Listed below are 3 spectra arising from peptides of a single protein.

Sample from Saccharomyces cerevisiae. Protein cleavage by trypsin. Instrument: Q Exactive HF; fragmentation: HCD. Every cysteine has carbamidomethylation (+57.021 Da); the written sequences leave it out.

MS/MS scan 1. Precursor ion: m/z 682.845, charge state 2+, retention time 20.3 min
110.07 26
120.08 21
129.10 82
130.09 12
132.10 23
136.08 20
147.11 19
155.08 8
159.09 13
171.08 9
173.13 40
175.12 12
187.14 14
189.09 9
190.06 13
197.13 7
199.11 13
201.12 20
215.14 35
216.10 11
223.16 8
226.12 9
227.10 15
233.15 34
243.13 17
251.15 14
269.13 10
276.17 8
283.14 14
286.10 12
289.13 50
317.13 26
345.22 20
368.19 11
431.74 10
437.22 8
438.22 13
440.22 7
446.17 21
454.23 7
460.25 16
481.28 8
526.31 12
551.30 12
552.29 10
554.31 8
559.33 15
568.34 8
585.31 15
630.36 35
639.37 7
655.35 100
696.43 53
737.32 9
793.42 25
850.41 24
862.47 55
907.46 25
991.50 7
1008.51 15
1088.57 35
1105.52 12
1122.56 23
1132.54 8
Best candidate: LENTNYAVDLGR
Chance of being right: 0.99
Could also be: -
Fragment assignments: 136.08 is immonium Y | 175.12 is y1 | 215.14 is a2 | 243.13 is b2 | 345.22 is y3 | 440.22 is b4-18 | 454.23 is y8^2+ | 460.25 is y4 | 559.33 is y5 | 630.36 is y6 | 793.42 is y7 | 907.46 is y8 | 1008.51 is y9 | 1105.52 is y10-17 | 1122.56 is y10

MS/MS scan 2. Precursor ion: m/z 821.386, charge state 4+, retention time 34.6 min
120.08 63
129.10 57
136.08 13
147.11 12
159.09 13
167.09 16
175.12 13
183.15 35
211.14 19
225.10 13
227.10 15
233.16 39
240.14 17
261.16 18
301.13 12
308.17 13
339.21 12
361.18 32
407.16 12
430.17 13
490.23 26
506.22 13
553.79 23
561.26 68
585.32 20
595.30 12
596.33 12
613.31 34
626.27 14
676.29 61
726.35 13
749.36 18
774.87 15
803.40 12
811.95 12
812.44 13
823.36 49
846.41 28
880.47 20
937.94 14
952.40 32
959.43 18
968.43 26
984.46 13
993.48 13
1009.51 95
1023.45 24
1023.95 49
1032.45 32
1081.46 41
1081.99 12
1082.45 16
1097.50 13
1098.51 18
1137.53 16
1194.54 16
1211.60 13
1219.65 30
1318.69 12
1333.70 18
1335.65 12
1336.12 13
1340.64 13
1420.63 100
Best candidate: LFNTHPGLEPIQEEEKPEIEEFDAEGER
Chance of being right: 0.90
Could also be: -
Fragment assignments: 120.08 is immonium F | 175.12 is y1 | 183.15 is internal PI-28 | 211.14 is internal PI | 227.10 is internal EP | 233.16 is a2 | 261.16 is b2 | 339.21 is internal PIQ | 361.18 is y3 | 490.23 is y4 | 553.79 is b10^2+ | 561.26 is y5 | 585.32 is a5 | 595.30 is b5-18 | 613.31 is b5 | 676.29 is y6 | 774.87 is y13^2+ | 803.40 is b14^2+ | 823.36 is y7 | 880.47 is b8 | 952.40 is y8 | 959.43 is y16-18^2+ | 968.43 is y16^2+ | 1009.51 is b9 | 1023.45 is y17-18^2+ | 1023.95 is y17-17^2+ | 1032.45 is y17^2+ | 1137.53 is y19^2+ | 1194.54 is y10 | 1219.65 is b11 | 1420.63 is y12

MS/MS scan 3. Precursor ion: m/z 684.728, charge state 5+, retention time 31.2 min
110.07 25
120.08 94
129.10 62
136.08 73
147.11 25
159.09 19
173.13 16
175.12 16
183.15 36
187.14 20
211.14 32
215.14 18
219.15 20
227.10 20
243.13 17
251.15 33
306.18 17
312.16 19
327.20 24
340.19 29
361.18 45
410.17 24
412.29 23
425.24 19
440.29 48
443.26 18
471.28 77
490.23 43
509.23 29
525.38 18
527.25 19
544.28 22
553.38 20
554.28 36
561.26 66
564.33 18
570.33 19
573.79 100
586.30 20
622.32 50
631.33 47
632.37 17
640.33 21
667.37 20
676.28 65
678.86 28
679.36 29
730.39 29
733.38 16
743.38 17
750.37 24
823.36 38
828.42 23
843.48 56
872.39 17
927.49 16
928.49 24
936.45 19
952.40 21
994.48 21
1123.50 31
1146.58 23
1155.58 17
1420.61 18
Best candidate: HLFNTHPGLEPIQEEEKPEIEEFDAEGER
Chance of being right: 0.99
Could also be: -
Fragment assignments: 110.07 is immonium H | 120.08 is immonium F | 175.12 is y1 | 251.15 is b2 | 340.19 is internal LEP | 361.18 is y3 | 490.23 is y4 | 561.26 is y5 | 573.79 is b10^2+ | 622.32 is b11^2+ | 676.28 is y6 | 678.86 is b12^2+ | 679.36 is b12^2+ 13C | 750.37 is b6 | 823.36 is y7 | 936.45 is b16^2+ | 952.40 is y8 | 1146.58 is b10 | 1420.61 is y12

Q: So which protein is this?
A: Fimbrin (SAC6, P32599).

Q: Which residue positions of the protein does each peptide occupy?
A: HLFNTHPGLEPIQEEEKPEIEEFDAEGER (384-412), LFNTHPGLEPIQEEEKPEIEEFDAEGER (385-412), LENTNYAVDLGR (476-487).

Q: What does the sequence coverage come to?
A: 41 of 642 residues; coverage 6%.